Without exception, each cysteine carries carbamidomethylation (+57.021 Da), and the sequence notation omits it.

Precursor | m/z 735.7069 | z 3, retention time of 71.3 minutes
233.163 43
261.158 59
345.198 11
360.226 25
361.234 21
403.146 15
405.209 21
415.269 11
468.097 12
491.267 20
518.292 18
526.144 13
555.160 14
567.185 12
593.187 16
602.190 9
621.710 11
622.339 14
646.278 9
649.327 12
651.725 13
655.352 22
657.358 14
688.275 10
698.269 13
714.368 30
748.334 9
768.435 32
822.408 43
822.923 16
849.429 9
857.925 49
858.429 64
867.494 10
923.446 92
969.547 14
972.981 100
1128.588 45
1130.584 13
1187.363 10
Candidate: FLVMASEDALCTVLHLTER
Confidence: very high
Mods: only the fixed ones; Formula: C96H157N25O30S2; Calculated monoisotopic mass: 2204.0970 Da; Matched intensity: 72%; Backbone bonds with an ion: 12 of 18; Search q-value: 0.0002; Source protein: Stalled ribosome sensor GCN1 (GCN1, Q92616); Residues: 530-548; Taxon: Homo sapiens; Measured neutral mass: 2204.099 Da; Order not fixed by the main ion series: F1-L2, D8-L10, C11-T12, T17-R19
Ions assigned:
  972.981 y17++
  923.446 y16++
  858.429 y15++ isotope
  261.158 b2+
  857.925 y15++
  1128.588 y9+
  822.408 y14++
  233.163 a2+
  768.435 y6+
  714.368 y12++
  360.226 b3+
  655.352 y5+
  405.209 y3+
  491.267 b4+
  518.292 y4+
  403.146 int(ASED)
  649.327 b6+
  867.494 y7+

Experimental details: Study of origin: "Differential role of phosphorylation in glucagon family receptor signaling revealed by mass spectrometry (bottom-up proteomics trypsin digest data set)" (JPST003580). The origin of the sample is Homo sapiens. Recorded for this sample: strain: FreeStyle 293-F; material: cells; treatment: biotinylated GCGR antagonist; dose: 1 µM; time: 10 min. Digestion enzyme: trypsin.